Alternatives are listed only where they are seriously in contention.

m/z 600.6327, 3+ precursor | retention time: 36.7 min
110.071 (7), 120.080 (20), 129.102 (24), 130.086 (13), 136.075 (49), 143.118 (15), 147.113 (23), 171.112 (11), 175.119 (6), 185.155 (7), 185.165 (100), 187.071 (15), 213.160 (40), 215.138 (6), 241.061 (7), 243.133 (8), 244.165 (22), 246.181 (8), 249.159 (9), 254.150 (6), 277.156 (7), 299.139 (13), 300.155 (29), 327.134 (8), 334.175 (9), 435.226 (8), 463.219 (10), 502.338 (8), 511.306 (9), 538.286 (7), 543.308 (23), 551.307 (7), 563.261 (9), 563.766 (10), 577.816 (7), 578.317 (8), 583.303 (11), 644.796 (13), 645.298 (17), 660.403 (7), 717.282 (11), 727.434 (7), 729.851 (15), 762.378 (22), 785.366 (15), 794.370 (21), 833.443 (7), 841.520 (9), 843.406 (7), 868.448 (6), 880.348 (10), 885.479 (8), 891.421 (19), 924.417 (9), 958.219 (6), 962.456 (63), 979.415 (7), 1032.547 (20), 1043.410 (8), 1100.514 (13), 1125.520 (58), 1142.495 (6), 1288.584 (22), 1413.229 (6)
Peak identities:
- y1 +K, 147.113
- y2 +V, 246.181
- y4 +EY, 538.286
- y6 +SH, 762.378
- y7 +E, 891.421
- y8 +A, 962.456
- y9 +Y, 1125.520
- y9 2+, 563.261
- y10 +Y, 1288.584
- y10 2+, 644.796
- y12 2+ +GL, 729.851
- y13 2+ +E, 794.370
- b2 +VI, 213.160
- y1-H2O, 129.102
- y1-NH3, 130.086
- y13-H2O 2+, 785.366
- a2, 185.165
- internal GL-CO, 143.118
- internal GL, 171.112
- internal EG, 187.071
- internal IE-CO, 215.138
- internal IE, 243.133
- internal LY-CO, 249.159
- internal LY, 277.156
- internal YY-CO, 299.139
- internal IEG, 300.155
- internal YY, 327.134
- internal GLY, 334.175
- internal EGLY, 463.219
- imm H, 110.071
- imm Y, 136.075
- y9 2+ 13C, 563.766
- y10 2+ 13C, 645.298
Possible sequences:
1. VIEGLYYAESHEYVK [confident, 99%]
PTMs: none
Formula: C84H122N18O26
Calculated monoisotopic mass: 1798.8778 Da
Matched intensity: 70%
Bond coverage: 10 of 14
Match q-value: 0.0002
Neutral mass: 1798.876 Da

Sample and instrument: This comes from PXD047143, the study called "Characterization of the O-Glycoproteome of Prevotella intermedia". The sample was sourced from Prevotella intermedia ATCC 25611 = DSM 20706. Recorded for this sample: strain: ATCC 25611. Protease for the digest: trypsin. The mass spectrometer used for acquisition was Orbitrap Fusion Lumos.